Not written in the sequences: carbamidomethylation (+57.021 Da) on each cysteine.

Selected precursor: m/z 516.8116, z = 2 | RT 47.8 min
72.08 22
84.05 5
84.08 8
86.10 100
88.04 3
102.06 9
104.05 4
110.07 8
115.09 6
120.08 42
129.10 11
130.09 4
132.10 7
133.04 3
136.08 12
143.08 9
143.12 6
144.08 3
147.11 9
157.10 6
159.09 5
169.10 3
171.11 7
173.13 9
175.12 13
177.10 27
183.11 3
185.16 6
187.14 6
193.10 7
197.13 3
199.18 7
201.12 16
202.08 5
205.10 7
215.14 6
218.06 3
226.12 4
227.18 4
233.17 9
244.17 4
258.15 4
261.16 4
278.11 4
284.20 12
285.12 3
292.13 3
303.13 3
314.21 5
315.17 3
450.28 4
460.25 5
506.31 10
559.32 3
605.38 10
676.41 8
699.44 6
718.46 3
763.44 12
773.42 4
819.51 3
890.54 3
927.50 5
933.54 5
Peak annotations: 175.12: y1 +R, 506.31: y4 +FLA, 605.38: y5 +V, 718.46: y6 +L, 819.51: y7 +T, 890.54: y8 +A, 143.08: b2 +AA, 315.17: b4 +AT, 115.09: a2, 187.14: TL-CO internal, 197.13: TL-H2O internal, 215.14: TL internal, 233.17: FL-CO internal, 261.16: FL internal, 314.21: TLV internal, 72.08: Imm-V, 86.10: Imm-L/I, 120.08: Imm-F
ID: AAATLVFLAR
Confidence: 0.99
Formula: C48H81N13O12 | Precursor mass error: -4.0 ppm | Share of listed intensity explained: 47% | Bond coverage: 6 of 9 | Protein match: ARID domain-containing protein (PSYICH_LOCUS4604, A0A9P0G9W4) | Protein's organism: Psylliodes chrysocephalus | Observed mass: 1031.609 Da | Stretches of unproven order: F7-A9

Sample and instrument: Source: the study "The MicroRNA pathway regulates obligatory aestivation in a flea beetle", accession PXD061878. Organism of origin: Psylliodes chrysocephalus. The sample: material: whole body, adult females (pool of 4). Proteolytic enzyme: trypsin. Instrument: Q Exactive, HCD.